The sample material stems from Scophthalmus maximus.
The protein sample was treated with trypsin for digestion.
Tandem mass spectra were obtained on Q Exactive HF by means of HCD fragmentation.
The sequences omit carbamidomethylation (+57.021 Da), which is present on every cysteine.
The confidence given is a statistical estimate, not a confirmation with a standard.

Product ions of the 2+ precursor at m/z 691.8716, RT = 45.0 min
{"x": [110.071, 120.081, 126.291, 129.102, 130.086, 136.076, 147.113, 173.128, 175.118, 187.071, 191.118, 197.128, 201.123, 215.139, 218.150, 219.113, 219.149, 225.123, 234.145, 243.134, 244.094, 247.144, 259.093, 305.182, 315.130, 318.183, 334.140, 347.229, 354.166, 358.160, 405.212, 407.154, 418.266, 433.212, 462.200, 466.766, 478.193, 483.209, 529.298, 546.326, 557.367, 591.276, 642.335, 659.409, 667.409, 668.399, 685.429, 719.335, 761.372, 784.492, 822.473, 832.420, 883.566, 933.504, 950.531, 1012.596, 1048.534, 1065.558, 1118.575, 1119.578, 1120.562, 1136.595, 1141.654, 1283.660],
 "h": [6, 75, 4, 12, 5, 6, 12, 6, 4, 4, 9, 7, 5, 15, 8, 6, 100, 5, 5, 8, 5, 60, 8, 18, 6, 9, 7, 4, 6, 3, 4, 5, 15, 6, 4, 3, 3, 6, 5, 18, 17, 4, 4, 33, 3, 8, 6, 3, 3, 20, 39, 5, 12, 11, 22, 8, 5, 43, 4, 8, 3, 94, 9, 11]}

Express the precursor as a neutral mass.
Mass (neutral) 1381.729 Da, computed as (m/z − 1.00728) × 2.

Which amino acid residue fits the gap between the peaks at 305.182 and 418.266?
The observed gap, 113.084, agrees with the residue mass of leucine or isoleucine (L/I), 113.084.

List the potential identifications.
VFADQYLQLSAK, 0.99

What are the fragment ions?
147.113 y1, 218.150 y2, 305.182 y3, 418.266 y4, 546.326 y5, 659.409 y6, 822.473 y7, 950.531 y8, 1065.558 y9, 1136.595 y10, 1283.660 y11, 642.335 y11²⁺, 247.144 b2, 318.183 b3, 433.212 b4, 129.102 y1-H2O, 130.086 y1-NH3, 201.123 y2-NH3, 529.298 y5-NH3, 933.504 y8-NH3, 466.766 y8-H2O²⁺, 1048.534 y9-NH3, 1118.575 y10-H2O, 1119.578 y10-NH3, 219.149 a2, 405.212 a4, 187.071 AD internal, 191.118 FA-CO internal, 219.113 FA internal, 244.094 DQ internal, 315.130 ADQ internal, 334.140 FAD internal, 407.154 DQY internal, 462.200 FADQ internal, 478.193 ADQY internal, 120.081 immonium F, 136.076 immonium Y

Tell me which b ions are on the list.
b2, b3 and b4.

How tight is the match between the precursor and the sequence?
The computed m/z is 691.8694; the error is therefore +3.2 ppm.

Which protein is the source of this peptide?
alpha-glucosidase (si, A0A8D3C296), residues 207 to 218; number of other genes with the same peptide: 2.